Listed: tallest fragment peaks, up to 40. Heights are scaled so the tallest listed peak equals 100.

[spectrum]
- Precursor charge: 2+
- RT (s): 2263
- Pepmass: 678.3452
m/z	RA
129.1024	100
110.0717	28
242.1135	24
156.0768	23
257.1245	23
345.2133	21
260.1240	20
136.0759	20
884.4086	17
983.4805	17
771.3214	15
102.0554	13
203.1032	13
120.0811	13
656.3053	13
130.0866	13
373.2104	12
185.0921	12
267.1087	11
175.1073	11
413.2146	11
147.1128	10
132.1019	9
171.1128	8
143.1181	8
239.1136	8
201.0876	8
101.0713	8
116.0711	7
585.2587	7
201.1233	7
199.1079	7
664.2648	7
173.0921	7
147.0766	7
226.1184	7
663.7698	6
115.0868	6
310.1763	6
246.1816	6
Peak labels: 156.0768 [y1 +H] | 257.1245 [y2 +T] | 413.2146 [y4 +GV] | 585.2587 [y6 +GD] | 656.3053 [y7 +A] | 771.3214 [y8 +D] | 884.4086 [y9 +L] | 983.4805 [y10 +V] | 203.1032 [b2 +TT] | 260.1240 [b3 +G] | 373.2104 [b4 +I] | 239.1136 [y2-H2O] | 185.0921 [b2-H2O] | 242.1135 [b3-H2O] | 175.1073 [a2] | 345.2133 [a4] | 143.1181 [int GI-CO] | 171.1128 [int GI] | 201.1233 [int VT] | 110.0717 [imm. H]
Leading candidate: TTGIVLDAGDGVTH, 99%
Chemical formula: C57H94N16O22
Precursor error: +2.2 ppm
Intensity explained: 52%
Bonds covered: 10 of 13
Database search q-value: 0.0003

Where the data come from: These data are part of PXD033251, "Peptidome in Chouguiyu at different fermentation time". Derived from Siniperca chuatsi. Digestion enzyme: none used. MS instrument: Q Exactive HF | fragmentation: HCD.